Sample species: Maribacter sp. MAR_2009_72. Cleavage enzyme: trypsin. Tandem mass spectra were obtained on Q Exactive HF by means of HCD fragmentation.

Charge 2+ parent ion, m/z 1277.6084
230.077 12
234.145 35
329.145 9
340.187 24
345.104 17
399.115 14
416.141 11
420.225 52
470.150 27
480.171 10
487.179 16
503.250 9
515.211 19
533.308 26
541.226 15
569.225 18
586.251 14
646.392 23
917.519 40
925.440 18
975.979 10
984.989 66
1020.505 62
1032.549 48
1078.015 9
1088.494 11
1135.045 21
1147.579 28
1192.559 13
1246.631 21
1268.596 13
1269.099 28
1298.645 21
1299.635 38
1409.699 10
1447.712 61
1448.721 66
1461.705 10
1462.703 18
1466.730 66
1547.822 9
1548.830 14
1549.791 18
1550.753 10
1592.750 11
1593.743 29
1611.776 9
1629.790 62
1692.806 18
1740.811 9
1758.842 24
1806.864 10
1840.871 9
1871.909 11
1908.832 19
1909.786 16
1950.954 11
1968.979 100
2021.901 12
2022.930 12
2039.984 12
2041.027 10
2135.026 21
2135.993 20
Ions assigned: y2 234.145 | y3 420.225 | y4 533.308 | y5 646.392 | y7 917.519 | y8 1032.549 | y9 1147.579 | y10 1246.631 | y11 1409.699 | y12 1466.730 | y13 1629.790 | y14 1758.842 | y15 1871.909 | y16 1968.979 | y16^2 984.989 | y17 2039.984 | y17^2 1020.505 | y18^2 1078.015 | y19^2 1135.045 | y20^2 1192.559 | b5 515.211 | b6 586.251 | b9 925.440 | b10 1088.494 | b17 1908.832 | b18 2021.901 | b19 2135.026 | y12-18 1448.721 | y13-18 1611.776 | y14-18 1740.811 | y16-18 1950.954 | y16-18^2 975.979 | b6-17 569.225 | parent-18^2 1268.596 | parent-17^2 1269.099 | DN internal 230.077 | VDN internal 329.145 | PLE internal 340.187 | DND internal 345.104 | DNDA internal 416.141 | PLEY internal 503.250
Best hit: AVDNDAPLEYGYVDDRDILWSK
Certainty: 99%
Modified residues: none
Calculated monoisotopic mass: 2553.2023 Da
Mass error: -0.0 ppm
Share of listed intensity explained: 72%
Cleavages seen: 18 of 21
Neutral mass: 2553.202 Da
Residues whose order the peaks leave open: A1-V2, R16-D17, S21-K22